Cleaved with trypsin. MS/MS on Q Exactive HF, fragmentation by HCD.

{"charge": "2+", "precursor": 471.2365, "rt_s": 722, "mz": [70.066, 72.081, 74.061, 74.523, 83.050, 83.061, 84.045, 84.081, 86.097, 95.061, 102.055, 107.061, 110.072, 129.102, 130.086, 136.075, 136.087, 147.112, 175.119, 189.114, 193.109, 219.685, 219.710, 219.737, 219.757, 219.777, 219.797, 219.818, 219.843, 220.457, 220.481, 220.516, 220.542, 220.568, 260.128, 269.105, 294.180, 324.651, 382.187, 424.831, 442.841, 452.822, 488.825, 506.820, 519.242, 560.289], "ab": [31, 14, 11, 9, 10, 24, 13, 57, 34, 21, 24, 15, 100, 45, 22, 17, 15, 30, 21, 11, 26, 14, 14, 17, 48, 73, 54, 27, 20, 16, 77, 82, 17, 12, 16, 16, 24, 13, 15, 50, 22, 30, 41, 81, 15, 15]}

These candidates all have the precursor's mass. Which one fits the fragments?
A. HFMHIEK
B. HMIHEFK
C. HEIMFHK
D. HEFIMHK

B.

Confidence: 90%
Ion assignments: y1 147.112; y2 294.180; y4 560.289; b2 269.105; b3 382.187; b4 519.242; b4++ 260.128; b5++ 324.651; y1-H2O 129.102; y1-NH3 130.086; E-H2O immonium 84.045; K-NH3 immonium 84.081; L/I immonium 86.097; E immonium 102.055; H immonium 110.072